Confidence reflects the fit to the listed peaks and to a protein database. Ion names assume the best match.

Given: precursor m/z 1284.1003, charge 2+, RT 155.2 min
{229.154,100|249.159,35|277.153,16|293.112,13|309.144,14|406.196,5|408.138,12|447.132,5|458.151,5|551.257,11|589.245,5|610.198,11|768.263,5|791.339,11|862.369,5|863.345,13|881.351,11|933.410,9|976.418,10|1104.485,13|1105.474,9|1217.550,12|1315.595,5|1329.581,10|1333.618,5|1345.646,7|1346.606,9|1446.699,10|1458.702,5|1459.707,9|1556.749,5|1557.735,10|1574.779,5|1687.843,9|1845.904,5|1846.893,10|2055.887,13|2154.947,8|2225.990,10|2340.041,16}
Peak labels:
y2	229.154
a2	249.159
b2	277.153
int(YE)	293.112
b3	406.196
int(YED)	408.138
b8-H2O	863.345
b8	881.351
b9-H2O	976.418
b10-H2O	1104.485
b10-NH3	1105.474
b11-H2O	1217.550
y11-NH3	1315.595
b12-H2O	1345.646
b12-NH3	1346.606
y13-NH3	1556.749
Top candidate: IYEDSDSALQLQDFYHEVANPL
Reliability: possible

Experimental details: Protein cleavage by trypsin. Measurements were performed with Q Exactive Plus as the instrument.